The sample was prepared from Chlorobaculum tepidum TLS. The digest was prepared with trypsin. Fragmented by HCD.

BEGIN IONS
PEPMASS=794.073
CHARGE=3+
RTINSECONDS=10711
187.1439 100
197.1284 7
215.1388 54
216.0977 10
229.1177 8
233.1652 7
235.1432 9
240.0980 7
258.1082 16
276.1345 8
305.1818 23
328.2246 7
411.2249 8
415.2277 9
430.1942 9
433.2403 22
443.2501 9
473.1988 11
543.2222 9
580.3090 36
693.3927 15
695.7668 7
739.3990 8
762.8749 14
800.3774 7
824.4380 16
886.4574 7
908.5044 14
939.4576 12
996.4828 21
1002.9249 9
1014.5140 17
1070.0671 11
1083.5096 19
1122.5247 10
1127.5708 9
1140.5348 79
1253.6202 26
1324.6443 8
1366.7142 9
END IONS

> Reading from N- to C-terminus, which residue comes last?
Residue: lysine (K).

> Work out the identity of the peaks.
305.1818 = y3 +SAK; 433.2403 = y4 +Q; 580.3090 = y5 +F; 693.3927 = y6 +L; 824.4380 = y7 +M; 939.4576 = y8 +D; 996.4828 = y9 +G; 1083.5096 = y10 +S; 1140.5348 = y11 +G; 1253.6202 = y12 +L; 1366.7142 = y13 +L; 215.1388 = b2 +TI; 328.2246 = b3 +L; 443.2501 = b4 +D; 886.4574 = b9; 1014.5140 = b10 +Q; 415.2277 = y4-18; 1122.5247 = y11-18; 197.1284 = b2-18; 739.3990 = b8-18; 187.1439 = a2; 216.0977 = internal QS; 229.1177 = internal LD; 240.0980 = internal EQ-18; 258.1082 = internal EQ; 276.1345 = internal FQ

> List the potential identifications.
TILDVSGAEQLLGSGDMLFQSAK
ID confidence: 99%

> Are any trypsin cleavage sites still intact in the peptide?
It has none.